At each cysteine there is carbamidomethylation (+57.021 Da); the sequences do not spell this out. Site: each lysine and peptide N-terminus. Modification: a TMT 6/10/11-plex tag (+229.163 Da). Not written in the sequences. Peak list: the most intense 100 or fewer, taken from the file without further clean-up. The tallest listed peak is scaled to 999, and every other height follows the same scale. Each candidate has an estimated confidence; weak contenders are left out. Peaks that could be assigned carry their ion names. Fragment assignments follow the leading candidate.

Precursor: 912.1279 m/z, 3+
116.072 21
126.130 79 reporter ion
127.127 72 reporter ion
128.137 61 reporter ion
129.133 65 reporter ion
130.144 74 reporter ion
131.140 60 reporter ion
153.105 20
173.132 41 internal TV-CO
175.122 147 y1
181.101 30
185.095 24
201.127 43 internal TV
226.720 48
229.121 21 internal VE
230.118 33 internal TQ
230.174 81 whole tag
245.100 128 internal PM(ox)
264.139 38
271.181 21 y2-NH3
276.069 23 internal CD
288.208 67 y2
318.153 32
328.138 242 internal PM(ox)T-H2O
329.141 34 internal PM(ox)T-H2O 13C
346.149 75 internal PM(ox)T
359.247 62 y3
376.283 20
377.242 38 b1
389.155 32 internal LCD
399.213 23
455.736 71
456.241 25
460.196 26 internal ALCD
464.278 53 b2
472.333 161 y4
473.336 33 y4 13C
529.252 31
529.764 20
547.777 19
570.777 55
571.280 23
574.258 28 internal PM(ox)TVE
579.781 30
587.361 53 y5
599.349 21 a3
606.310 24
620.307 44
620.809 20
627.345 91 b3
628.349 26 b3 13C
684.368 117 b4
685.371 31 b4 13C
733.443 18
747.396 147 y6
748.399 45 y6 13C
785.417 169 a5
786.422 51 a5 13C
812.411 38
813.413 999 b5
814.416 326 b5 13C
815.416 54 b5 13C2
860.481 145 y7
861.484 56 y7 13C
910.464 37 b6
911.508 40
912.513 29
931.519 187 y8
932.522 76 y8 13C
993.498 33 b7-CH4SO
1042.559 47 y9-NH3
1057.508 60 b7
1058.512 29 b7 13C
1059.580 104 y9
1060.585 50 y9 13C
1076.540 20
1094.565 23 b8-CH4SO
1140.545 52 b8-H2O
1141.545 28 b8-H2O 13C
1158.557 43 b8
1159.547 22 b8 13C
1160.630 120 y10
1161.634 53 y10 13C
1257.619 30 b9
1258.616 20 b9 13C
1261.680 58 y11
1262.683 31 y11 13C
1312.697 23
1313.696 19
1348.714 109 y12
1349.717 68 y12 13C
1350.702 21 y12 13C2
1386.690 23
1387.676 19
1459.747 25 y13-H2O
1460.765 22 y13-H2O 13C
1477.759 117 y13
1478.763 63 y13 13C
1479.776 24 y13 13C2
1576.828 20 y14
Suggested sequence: FSYGEPM(ox)TVESTTQALCDLALR (0.99)
Formula: C115[13C]4H189N28[15N]O40S2 | Calculated monoisotopic mass: 2733.3193 Da | Error: +15.6 ppm | Intensity explained: 87% | Bonds covered: 21 of 21 | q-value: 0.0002 | Precursor neutral mass: 2733.362 Da | Stretches of unproven order: none

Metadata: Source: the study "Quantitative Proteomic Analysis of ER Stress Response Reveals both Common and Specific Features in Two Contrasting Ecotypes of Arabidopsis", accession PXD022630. The sample derives from Arabidopsis thaliana. Sample conditions: material: whole seedlings. Digest: trypsin. Which instrument and fragmentation? Q Exactive and HCD.